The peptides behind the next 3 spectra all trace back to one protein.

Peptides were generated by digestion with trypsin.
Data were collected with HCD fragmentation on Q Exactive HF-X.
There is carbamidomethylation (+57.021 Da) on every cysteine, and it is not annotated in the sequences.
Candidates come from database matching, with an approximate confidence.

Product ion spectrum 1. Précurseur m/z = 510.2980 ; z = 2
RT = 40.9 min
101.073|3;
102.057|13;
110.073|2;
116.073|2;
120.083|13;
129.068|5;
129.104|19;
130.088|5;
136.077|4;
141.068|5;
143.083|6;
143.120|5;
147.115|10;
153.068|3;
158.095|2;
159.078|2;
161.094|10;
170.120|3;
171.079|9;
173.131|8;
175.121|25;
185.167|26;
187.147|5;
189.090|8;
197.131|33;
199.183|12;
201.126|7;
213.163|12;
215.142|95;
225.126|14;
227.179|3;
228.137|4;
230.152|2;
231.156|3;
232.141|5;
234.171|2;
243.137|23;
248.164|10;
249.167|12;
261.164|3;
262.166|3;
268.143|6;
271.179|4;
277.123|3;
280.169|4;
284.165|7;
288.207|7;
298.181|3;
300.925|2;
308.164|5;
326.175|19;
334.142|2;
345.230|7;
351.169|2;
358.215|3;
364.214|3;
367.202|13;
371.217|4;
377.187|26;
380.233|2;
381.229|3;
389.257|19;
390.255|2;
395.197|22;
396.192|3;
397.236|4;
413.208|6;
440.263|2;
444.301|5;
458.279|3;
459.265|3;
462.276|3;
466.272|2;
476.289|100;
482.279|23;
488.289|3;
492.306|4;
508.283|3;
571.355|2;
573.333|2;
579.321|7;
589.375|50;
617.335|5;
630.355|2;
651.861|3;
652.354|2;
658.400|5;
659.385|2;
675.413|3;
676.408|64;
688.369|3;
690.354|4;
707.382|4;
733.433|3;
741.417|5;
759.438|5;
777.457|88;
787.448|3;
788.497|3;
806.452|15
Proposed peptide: ELTSLSTIR [almost certain, 99%]
Peak annotations: 102.057 [a1] | 158.095 [y1-NH3] | 161.094 [internal TS-CO] | 171.079 [internal TS-H2O] | 173.131 [internal SL-CO] | 175.121 [y1] | 189.090 [internal TS] | 201.126 [internal SL] | 215.142 [a2] | 225.126 [b2-H2O] | 243.137 [b2] | 271.179 [y2-NH3] | 288.207 [y2] | 326.175 [b3-H2O] | 389.257 [y3] | 413.208 [b4-H2O] | 458.279 [y4-H2O] | 459.265 [y4-NH3] | 476.289 [y4] | 589.375 [y5] | 658.400 [y6-H2O] | 659.385 [y6-NH3] | 676.408 [y6] | 777.457 [y7]

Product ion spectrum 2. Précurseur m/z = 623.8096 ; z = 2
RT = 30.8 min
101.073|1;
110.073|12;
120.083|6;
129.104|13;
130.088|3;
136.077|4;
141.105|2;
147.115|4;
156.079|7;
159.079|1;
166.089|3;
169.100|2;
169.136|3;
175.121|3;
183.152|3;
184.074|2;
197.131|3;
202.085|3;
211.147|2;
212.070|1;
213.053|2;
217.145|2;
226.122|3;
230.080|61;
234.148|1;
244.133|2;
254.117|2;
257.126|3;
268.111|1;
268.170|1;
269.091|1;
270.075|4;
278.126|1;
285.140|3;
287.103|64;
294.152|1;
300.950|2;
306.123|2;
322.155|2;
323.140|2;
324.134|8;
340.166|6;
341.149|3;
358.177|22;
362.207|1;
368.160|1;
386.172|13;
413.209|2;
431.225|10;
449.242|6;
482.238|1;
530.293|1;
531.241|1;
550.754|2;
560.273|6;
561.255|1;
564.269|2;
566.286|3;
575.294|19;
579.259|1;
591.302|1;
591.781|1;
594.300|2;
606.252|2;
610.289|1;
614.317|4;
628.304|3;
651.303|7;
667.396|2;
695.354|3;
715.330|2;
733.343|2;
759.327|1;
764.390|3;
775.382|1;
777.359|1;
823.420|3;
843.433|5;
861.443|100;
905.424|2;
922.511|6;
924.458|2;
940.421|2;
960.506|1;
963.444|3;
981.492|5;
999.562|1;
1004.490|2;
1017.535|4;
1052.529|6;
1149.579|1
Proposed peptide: NDGVPLSDSQSK [almost certain, 99%]
Peak annotations: 101.073 [immonium Q] | 129.104 [y1-H2O] | 130.088 [y1-NH3] | 147.115 [y1] | 169.136 [internal VP-CO] | 183.152 [internal PL-CO] | 197.131 [internal VP] | 202.085 [a2] | 211.147 [internal PL] | 212.070 [b2-H2O] | 213.053 [b2-NH3] | 230.080 [b2] | 234.148 [y2] | 269.091 [b3-H2O] | 270.075 [b3-NH3] | 287.103 [b3] | 358.177 [a4] | 362.207 [y3] | 368.160 [b4-H2O] | 386.172 [b4] | 413.209 [internal PLSD] | 431.225 [y8++] | 449.242 [y4] | 564.269 [y5] | 628.304 [internal PLSDSQ] | 651.303 [y6] | 764.390 [y7] | 843.433 [y8-H2O] | 861.443 [y8] | 960.506 [y9] | 1017.535 [y10]

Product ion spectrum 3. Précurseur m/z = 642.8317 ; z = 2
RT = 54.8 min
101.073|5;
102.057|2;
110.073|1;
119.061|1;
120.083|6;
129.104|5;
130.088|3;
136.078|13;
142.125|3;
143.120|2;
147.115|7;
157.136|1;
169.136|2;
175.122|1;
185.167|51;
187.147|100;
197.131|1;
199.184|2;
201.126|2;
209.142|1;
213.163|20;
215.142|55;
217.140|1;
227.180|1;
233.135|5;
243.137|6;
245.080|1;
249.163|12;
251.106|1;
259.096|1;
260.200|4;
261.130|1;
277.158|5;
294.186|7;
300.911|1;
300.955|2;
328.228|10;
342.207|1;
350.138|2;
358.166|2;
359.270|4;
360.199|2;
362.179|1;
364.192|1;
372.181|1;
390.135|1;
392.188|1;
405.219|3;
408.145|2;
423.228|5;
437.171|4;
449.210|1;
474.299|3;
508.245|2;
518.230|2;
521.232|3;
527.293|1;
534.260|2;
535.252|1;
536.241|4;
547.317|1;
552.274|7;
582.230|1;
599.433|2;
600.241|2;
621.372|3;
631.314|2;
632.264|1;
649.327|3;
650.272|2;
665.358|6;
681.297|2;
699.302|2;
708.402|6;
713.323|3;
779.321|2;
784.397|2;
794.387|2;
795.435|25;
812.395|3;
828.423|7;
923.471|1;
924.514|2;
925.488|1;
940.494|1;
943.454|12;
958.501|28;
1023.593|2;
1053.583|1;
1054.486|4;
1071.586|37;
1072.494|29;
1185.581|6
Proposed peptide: VLEDYLEEFK [almost certain, 99%]
Peak annotations: 102.057 [immonium E] | 120.083 [immonium F] | 129.104 [y1-H2O] | 130.088 [y1-NH3] | 136.078 [immonium Y] | 147.115 [y1] | 185.167 [a2] | 213.163 [b2] | 277.158 [y2-NH3] | 294.186 [y2] | 342.207 [b3] | 358.166 [internal LED] | 372.181 [internal LEE] | 390.135 [internal EDY-H2O] | 392.188 [internal DYL] | 405.219 [y3-H2O] | 408.145 [internal EDY] | 423.228 [y3] | 521.232 [internal LEDY] | 534.260 [y4-H2O] | 535.252 [y4-NH3] | 552.274 [y4] | 665.358 [y5] | 828.423 [y6] | 943.454 [y7] | 1054.486 [y8-H2O] | 1072.494 [y8] | 1185.581 [y9]

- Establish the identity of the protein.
  Bacteriocin immunity protein (CKN69_01045, A0A7Z8G5J1, Carnobacterium divergens).

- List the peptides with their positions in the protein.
  VLEDYLEEFK (40-49), NDGVPLSDSQSK (72-83), ELTSLSTIR (87-95).

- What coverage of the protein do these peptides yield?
  32% coverage, from 31 of 98 residues.